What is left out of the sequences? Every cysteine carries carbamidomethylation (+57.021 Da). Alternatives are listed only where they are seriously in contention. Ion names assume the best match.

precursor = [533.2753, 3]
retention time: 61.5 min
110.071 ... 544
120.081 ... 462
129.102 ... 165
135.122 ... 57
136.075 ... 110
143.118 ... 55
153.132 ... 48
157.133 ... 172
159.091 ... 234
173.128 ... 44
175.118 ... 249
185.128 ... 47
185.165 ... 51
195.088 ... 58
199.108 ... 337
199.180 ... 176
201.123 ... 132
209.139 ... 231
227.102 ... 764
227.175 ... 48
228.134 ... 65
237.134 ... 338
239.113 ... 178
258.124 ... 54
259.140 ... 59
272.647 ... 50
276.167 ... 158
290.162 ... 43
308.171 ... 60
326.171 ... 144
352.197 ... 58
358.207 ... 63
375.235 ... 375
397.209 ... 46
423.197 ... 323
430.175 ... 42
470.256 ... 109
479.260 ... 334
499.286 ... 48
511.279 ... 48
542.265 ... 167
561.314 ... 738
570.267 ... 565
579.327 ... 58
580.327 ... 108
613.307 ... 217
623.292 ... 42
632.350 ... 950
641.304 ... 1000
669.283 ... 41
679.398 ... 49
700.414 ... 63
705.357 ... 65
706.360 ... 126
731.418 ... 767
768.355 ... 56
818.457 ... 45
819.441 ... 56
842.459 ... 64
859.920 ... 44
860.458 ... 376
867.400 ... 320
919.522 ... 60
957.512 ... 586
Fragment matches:
175.118  y1 +R
276.167  y2 +T
375.235  y3 +V
561.314  y4 +W
632.350  y5 +A
731.418  y6 +V
860.458  y7 +E
957.512  y8 +P
479.260  y8(2+)
237.134  b2 +HV
308.171  b3 +A
423.197  b4 +D
570.267  b5 +F
641.304  b6 +A
867.400  b8 +PE
259.140  y2-NH3
358.207  y3-NH3
272.647  y4-NH3(2+)
842.459  y7-H2O
470.256  y8-H2O(2+)
290.162  b3-H2O
623.292  b6-H2O
209.139  a2
613.307  a6
173.128  internal-VT-CO
199.108  internal-PE-CO
201.123  internal-VT
227.102  internal-PE
258.124  internal-AW
326.171  internal-PEV
397.209  internal-APEV
110.071  immonium H
120.081  immonium F
159.091  immonium W
Sequences that fit: {"HVADFAPEVAWVTR": "near certain"}
PTMs: none | Theoretical neutral mass: 1596.8049 Da | Matched intensity: 82% | Bonds covered: 12 of 13 | Taxon: Homo sapiens | Precursor neutral mass: 1596.804 Da | Order not fixed by the main ion series: H1-V2

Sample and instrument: Biological source: Homo sapiens. Recorded for this sample: strain: HCA2-hTert; material: primary fibroblasts; genotype: ATG7 knockout; treatment: heavy SILAC labeling (13C6 Arg, 13C6 Lys); time: 2 days of labeling; medium: SILAC MEM with 15% dialyzed FBS; setting: confluent quiescent culture. Fragmentation = HCD.